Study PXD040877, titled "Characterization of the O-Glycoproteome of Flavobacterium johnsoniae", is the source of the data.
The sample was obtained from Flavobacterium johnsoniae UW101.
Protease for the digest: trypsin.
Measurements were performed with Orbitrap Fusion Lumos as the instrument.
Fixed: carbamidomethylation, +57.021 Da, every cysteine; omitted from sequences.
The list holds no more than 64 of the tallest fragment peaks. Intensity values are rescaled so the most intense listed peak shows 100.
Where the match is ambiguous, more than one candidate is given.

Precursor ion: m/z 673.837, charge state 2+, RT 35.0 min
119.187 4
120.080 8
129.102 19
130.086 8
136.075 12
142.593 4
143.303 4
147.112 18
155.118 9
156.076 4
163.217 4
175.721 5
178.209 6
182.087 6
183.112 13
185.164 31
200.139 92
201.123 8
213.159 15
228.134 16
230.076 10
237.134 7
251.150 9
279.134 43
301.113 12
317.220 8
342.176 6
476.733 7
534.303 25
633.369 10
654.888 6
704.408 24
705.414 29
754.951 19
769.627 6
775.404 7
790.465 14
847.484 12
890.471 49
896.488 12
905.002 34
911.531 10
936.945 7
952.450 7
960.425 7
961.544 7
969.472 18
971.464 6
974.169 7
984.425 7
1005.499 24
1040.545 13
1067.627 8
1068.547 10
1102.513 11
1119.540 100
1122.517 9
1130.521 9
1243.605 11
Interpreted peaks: 279.134 (y2), 534.303 (y4), 633.369 (y5), 704.408 (y6), 890.471 (y8), 1005.499 (y9), 1119.540 (y10), 228.134 (b2), 342.176 (b3), 969.472 (b9), 1068.547 (b10), 1102.513 (y10-NH3), 952.450 (b9-NH3), 200.139 (a2), 1040.545 (a10), 230.076 (ND internal), 136.075 (imm Y)
Possible peptides:
* NINDGEAVRVPY (confident)
PTMs: none | Chemical formula: C58H91N17O20 | Bond coverage: 8 of 11